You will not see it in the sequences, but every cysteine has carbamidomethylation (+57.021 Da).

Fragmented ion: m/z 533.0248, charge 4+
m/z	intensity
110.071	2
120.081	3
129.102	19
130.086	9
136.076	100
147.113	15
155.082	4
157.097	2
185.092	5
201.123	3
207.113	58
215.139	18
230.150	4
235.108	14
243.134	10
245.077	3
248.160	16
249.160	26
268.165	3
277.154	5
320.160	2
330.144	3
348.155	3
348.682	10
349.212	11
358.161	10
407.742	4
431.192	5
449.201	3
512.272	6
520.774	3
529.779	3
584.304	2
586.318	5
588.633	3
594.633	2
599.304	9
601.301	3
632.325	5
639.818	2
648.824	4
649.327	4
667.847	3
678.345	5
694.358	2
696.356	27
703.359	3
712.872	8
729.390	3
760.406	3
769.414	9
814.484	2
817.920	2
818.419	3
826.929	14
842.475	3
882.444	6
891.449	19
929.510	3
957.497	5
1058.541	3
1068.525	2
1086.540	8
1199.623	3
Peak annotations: 147.113 = y1 +K, 248.160 = y2 +T, 349.212 = y3 +T, 512.272 = y4 +Y, 599.304 = y5 +S, 696.356 = y6 +P, 348.682 = y6²⁺, 584.304 = y10²⁺, 648.824 = y11²⁺ +E, 712.872 = y12²⁺ +K, 769.414 = y13²⁺ +L, 826.929 = y14²⁺ +D, 891.449 = y15²⁺ +E, 594.633 = y15³⁺, 632.325 = y16³⁺ +I, 235.108 = b2 +AY, 129.102 = y1-H2O, 130.086 = y1-NH3, 230.150 = y2-H2O, 678.345 = y6-H2O, 639.818 = y11-H2O²⁺, 760.406 = y13-H2O²⁺, 817.920 = y14-H2O²⁺, 818.419 = y14-NH3²⁺, 207.113 = a2, 157.097 = internal PS-CO, 185.092 = internal PS, 215.139 = internal IE-CO, 243.134 = internal IE, 245.077 = internal ED, 249.160 = internal YI-CO, 277.154 = internal YI, 330.144 = internal PSY-H2O, 348.155 = internal PSY, 358.161 = internal IED, 449.201 = internal PSYT, 136.076 = imm. Y, 649.327 = y11²⁺ iso1
Peptide candidates:
#1 AYIEDLKERESVPSYTTK | 0.99
PTMs: none
Calculated mass: 2128.0688 Da
Mass error: +0.6 ppm
Backbone bonds with an ion: 13 of 17
Neutral mass: 2128.070 Da
Order not shown by the fragments: A1-Y2, R9-V12

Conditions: Conditions of this sample: run type: standard. Ions fragmented via HCD. The peptides are synthetic standards.